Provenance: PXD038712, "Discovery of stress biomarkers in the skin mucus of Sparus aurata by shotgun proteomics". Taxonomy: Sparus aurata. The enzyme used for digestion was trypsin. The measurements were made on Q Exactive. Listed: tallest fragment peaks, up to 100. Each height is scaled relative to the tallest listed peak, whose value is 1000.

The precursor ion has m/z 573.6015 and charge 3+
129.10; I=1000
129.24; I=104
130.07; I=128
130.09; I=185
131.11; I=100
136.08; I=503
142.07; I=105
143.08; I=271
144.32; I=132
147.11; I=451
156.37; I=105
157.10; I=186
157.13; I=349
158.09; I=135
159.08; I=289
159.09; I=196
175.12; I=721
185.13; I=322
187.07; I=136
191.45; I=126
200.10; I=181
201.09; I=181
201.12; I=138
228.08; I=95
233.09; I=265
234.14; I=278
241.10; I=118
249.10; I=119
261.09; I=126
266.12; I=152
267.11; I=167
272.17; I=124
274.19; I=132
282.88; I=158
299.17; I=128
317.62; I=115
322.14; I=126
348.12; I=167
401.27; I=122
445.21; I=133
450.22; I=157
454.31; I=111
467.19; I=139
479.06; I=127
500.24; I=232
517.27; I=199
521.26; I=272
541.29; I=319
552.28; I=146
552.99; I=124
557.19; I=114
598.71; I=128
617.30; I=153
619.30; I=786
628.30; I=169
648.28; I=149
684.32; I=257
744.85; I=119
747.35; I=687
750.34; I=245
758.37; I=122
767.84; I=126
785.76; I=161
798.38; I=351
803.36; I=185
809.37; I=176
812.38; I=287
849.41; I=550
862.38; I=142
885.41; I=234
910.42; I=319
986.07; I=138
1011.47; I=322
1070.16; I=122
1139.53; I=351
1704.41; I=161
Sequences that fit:
* IAEEHQTYQGC(cam)VQR: 0.99
Monoisotopic mass: 1717.7842 Da | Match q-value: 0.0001 | Protein's organism: Sparus aurata | Measured neutral mass: 1717.783 Da | Residues the ladder does not order: E3-H5, G10-Q13
Ion assignments:
- 136.08: imm. Y
- 157.13: a2
- 158.09: y1-17
- 175.12: y1
- 185.13: b2
- 467.19: int(AEEH)
- 619.30: y5
- 747.35: y6
- 767.84: y12^2
- 803.36: y13^2
- 809.37: b7
- 910.42: y7
- 1011.47: y8
- 1139.53: y9